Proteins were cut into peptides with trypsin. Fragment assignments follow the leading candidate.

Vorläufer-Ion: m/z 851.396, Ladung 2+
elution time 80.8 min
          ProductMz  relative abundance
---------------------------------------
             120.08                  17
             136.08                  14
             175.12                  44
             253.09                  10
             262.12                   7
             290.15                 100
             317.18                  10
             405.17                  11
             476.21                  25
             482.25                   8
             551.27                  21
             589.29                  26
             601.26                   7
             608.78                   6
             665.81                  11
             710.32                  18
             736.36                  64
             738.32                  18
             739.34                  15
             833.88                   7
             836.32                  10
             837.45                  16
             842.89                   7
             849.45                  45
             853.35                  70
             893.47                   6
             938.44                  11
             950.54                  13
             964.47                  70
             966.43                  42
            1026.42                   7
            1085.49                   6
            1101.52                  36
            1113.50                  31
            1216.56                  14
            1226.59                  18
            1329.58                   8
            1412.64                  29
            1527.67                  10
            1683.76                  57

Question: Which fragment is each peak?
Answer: y1 175.12 | y2 290.15 | y3 405.17 | y4 476.21 | y5 589.29 | y6 736.36 | y7 849.45 | y8 964.47 | y9 1101.52 | y9(2+) 551.27 | y10 1216.56 | y10(2+) 608.78 | y11(2+) 665.81 | y12(2+) 739.34 | b5 601.26 | b6 738.32 | b7 853.35 | b8 966.43 | b9 1113.50 | b10 1226.59 | b12 1412.64 | b13 1527.67 | b7-NH3 836.32 | a6 710.32 | a8 938.44 | precursor-NH3(2+) 842.89 | int. DH 253.09 | int. FN 262.12

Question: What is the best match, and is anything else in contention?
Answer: {"[-17.0265]-QLFNDHDIFLADDR": "confident, 99%"}

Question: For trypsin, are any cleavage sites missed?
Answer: Count: 0.

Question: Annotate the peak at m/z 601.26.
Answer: m/z 601.26 is b5: the first 5 residues (QLFND), charge 1+.

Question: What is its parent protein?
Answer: Uncharacterized protein (SMACR_06302, A0A8S8ZA79), residues 145 to 158.